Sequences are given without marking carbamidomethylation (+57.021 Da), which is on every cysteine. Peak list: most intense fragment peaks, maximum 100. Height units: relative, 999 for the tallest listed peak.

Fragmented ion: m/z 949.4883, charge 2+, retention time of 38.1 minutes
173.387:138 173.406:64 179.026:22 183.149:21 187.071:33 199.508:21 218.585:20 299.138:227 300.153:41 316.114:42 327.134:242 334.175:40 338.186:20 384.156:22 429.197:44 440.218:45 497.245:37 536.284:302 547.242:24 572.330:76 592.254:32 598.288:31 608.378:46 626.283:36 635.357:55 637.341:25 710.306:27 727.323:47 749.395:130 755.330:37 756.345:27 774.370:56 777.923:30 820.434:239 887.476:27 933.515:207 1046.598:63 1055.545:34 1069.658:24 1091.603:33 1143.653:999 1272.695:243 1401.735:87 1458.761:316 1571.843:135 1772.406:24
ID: YYLGEEPILANVPTYR - confident
PTMs: none; Precursor error: -0.1 ppm; Matched intensity: 83%; Cleavages seen: 12 of 15; From protein: Circularly permuted ATP-grasp type 2 domain-containing protein (FEAC_01590, A0A0D8FZ02); Species: Ferrimicrobium acidiphilum; Observed mass: 1896.962 Da; Order not fixed by the main ion series: P13-T14, Y15-R16
Annotated peaks:
y10 1143.653
y13 1458.761
y4 536.284
y11 1272.695
b2 327.134
y7 820.434
a2 299.138
y8 933.515
y14 1571.843
y6 749.395
y12 1401.735
y10^2+ 572.330
y9 1046.598
y5 635.357
PILANV internal 608.378
b3 440.218
LGEE internal 429.197
GEE internal 316.114
YLG internal 334.175
b4 497.245
b6 755.330
b5 626.283
GE internal 187.071
a5 598.288
y2 338.186

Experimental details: Organism: Ferrimicrobium acidiphilum DSM 19497. Sample details: run type: fraction series; strain: DSM 19497; material: cells; fraction: basic reverse phase fraction 11. The enzyme used for digestion was trypsin. Measured on Orbitrap Fusion (HCD).